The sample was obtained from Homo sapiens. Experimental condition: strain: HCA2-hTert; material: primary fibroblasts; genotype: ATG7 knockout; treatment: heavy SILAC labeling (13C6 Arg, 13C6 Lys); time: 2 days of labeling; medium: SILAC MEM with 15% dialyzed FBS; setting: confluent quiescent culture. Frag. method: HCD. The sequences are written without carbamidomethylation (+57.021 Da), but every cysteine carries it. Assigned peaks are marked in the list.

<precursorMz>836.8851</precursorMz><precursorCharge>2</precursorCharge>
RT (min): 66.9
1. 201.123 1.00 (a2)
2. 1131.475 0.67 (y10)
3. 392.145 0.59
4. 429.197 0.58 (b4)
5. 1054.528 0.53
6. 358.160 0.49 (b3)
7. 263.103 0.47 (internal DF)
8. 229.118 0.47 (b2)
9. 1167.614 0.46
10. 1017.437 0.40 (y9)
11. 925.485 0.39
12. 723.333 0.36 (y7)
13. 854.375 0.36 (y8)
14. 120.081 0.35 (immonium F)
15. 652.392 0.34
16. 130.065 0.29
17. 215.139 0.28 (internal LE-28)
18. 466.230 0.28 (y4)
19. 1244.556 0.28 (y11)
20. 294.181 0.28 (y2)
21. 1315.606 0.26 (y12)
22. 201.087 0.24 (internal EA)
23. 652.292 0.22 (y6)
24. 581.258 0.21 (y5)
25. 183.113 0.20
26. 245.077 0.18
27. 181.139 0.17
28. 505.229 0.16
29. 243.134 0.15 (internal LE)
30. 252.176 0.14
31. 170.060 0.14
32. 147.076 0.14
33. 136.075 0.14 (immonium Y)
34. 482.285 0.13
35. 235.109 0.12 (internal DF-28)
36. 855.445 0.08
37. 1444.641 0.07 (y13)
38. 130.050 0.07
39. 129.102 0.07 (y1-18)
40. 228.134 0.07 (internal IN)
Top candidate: N[Deamidated]LEAINYMAADGDFK (fairly confident)
PTMs: deamidation on N1
Chemical formula: C73H109N17O26S
Theoretical neutral mass: 1671.7450 Da
Explained intensity: 66%
Cleavages seen: 11 of 14
Protein: Galectin-1 (LGALS1, P09382)
Protein positions: 114-128
Observed mass: 1671.756 Da
Order taken from the database: N1-L2, G12-D13, F14-K15